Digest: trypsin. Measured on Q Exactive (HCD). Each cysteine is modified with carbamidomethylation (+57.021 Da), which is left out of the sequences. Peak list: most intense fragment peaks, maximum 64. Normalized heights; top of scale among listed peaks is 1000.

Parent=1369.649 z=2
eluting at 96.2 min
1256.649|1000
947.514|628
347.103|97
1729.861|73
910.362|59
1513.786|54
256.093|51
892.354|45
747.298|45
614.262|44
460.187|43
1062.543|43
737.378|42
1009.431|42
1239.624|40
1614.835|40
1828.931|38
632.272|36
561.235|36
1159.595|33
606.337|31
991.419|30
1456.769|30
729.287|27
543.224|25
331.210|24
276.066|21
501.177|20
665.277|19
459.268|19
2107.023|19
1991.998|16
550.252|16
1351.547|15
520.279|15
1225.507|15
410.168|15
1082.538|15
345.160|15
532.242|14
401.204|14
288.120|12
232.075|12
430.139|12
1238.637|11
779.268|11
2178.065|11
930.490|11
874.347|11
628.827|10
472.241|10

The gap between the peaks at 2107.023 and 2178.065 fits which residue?
The peaks are 71.042 apart, matching alanine (A) with residue mass 71.037.

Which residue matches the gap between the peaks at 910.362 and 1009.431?
Gap of 99.069 observed, consistent with residue mass 99.068 for valine (V).

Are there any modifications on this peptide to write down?
No modifications to list.

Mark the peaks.
331.210  y3
459.268  y4
606.337  y5
737.378  y6
947.514  y8
1062.543  y9
1159.595  y10
1256.649  y11
1456.769  y13
1513.786  y14
1614.835  y15
1729.861  y16
1828.931  y17
1991.998  y18
2107.023  y19
2178.065  y20
276.066  b2
347.103  b3
460.187  b4
561.235  b5
632.272  b6
747.298  b7
910.362  b8
1009.431  b9
1225.507  b11
930.490  y8-NH3
1238.637  y11-H2O
1239.624  y11-NH3
543.224  b5-H2O
614.262  b6-H2O
729.287  b7-H2O
892.354  b8-H2O
991.419  b9-H2O
1351.547  b13-H2O
232.075  internal-CA
288.120  internal-TAD
345.160  internal-CAL
401.204  internal-LTAD
520.279  internal-PPDPI

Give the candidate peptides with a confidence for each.
DCALTADYVDTGSIPPDPIMFQGVR (0.99)

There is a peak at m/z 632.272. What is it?
The identity of the m/z 632.272 peak is b6: the first 6 residues (DCALTA), charge 1+.

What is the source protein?
formate dehydrogenase (coenzyme F420) (HNP85_001007, A0A8T4CMA8), residues 303 to 327; it is shared, with other genes numbering 4.